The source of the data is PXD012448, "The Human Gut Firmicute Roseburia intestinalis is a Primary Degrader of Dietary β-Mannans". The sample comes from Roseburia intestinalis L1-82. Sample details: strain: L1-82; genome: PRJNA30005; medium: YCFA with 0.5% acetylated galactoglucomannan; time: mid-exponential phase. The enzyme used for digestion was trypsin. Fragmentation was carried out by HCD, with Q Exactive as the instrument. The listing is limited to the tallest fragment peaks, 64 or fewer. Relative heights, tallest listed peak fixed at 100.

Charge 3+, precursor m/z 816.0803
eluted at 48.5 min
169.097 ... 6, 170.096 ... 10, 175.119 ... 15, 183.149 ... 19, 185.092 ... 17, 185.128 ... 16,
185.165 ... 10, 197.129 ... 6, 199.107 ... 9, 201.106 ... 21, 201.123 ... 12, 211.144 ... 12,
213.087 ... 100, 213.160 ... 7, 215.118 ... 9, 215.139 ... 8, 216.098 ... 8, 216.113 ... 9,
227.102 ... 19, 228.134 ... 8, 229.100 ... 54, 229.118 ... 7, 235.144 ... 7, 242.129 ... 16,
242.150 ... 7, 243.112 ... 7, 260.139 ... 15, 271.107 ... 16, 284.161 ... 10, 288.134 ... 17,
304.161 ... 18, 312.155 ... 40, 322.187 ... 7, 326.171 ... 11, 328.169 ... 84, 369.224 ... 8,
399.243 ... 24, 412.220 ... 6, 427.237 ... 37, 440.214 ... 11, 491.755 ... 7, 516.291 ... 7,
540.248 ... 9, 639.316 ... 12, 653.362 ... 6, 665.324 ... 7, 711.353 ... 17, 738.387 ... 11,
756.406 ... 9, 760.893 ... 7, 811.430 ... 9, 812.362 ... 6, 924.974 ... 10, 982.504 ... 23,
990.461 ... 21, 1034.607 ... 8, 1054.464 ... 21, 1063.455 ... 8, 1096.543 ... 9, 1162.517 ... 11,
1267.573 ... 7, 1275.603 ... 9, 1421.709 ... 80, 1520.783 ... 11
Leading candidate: WTPDVPMVVPEVNPEHMEVIK (probable)
Mods: none
Formula: C111H172N26O32S2
Mass error: +4.8 ppm
Share of listed intensity explained: 19%
Bond coverage: 6 of 20
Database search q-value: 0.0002
From protein: Aspartate-semialdehyde dehydrogenase (asd, C7GFF4)
Position in protein: 119-139
Measured neutral mass: 2445.219 Da
Order not fixed by the main ion series: W1-T2, P3-V8, P10-V12, P14-E15, H16-K21
Labelled peaks:
- 1421.71: y12
- 982.50: y8
- 288.13: b2
- 711.35: y12++
- 260.14: a2
- 1520.78: y13
- 756.41: y6
- 1096.54: y9
- 760.89: y13++
- 491.76: y8++